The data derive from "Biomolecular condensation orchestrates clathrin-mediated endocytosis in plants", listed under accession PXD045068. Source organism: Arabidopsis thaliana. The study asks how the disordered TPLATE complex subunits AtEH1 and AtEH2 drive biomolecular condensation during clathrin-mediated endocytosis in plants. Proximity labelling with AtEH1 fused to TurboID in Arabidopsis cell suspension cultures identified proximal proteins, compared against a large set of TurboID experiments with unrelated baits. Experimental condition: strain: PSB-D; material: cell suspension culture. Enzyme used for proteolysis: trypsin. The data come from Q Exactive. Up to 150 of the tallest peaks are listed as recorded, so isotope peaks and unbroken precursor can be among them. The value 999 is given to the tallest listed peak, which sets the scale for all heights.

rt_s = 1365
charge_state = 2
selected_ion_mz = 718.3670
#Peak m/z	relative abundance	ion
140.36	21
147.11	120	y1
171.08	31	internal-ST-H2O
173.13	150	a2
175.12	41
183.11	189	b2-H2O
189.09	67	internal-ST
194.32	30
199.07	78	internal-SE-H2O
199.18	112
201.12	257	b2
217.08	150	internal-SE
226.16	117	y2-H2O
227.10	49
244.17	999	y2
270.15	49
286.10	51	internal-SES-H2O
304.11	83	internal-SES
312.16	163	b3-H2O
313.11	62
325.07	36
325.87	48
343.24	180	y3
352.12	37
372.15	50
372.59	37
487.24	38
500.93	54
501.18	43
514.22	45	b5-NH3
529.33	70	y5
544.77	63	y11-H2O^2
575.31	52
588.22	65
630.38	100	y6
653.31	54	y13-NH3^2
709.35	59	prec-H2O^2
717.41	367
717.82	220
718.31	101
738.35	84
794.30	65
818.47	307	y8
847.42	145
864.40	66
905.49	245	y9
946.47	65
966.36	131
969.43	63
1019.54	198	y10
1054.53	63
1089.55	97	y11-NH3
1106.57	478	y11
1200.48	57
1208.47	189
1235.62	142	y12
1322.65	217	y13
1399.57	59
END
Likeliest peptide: ISESNSTSTSVVPK
Estimated confidence: 99%
Mods: none
Molecular formula: C59H102N16O25
Theoretical neutral mass: 1434.7202 Da
Mass error: -0.5 ppm
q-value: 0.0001
Observed mass: 1434.719 Da